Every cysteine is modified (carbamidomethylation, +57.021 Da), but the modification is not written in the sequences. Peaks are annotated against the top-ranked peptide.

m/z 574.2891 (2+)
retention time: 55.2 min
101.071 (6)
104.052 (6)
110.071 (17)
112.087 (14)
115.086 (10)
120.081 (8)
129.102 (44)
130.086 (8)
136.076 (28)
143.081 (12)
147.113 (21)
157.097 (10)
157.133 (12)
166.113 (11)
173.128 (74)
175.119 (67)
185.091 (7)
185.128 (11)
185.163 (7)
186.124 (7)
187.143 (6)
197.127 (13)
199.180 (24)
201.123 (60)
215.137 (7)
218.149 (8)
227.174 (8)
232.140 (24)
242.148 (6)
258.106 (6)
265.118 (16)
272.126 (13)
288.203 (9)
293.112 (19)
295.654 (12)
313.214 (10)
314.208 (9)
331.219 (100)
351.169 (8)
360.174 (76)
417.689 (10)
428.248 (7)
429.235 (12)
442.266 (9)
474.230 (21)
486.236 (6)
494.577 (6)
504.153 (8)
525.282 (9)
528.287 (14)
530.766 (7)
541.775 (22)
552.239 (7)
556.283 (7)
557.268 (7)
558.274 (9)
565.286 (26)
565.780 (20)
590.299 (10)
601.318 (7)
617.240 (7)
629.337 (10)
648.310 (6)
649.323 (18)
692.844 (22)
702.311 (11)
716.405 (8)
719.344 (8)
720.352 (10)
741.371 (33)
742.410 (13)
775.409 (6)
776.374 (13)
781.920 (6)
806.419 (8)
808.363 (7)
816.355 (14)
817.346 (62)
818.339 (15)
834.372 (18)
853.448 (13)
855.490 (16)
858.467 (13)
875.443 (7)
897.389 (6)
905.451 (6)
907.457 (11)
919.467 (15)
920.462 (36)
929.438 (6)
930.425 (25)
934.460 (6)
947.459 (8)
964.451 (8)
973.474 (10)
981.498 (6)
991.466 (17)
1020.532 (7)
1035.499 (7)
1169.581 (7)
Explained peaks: immonium R-NH3 (112.09); a2 (173.13); y1 (175.12); LI-CO internal (199.18); b2 (201.12); LI internal (227.17); y5++ (295.65); b3 (314.21); y2 (331.22); y6-H2O++ (351.17); y6++ (360.17); y7++ (417.69); b4 (429.24); y8++ (474.23); y4-NH3 (486.24); y9++ (530.77); b5 (558.27); precursor-H2O++ (565.29); precursor-NH3++ (565.78); y5 (590.30); y6-NH3 (702.31); y6 (719.34); y7-H2O (816.36); b8 (817.35); y7 (834.37); y8-H2O (929.44); y8-NH3 (930.43); y8 (947.46)
Match: SLIDESGDRR (prob. 99%)
Mods: none
Precursor error: +0.6 ppm
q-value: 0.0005
Termini: one end was not made by the enzyme
Residues the ladder does not order: S6-D8

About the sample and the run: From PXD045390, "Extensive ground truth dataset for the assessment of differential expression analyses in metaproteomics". Enzyme used for proteolysis: trypsin. Instrument: Orbitrap Exploris 480; fragmentation: HCD.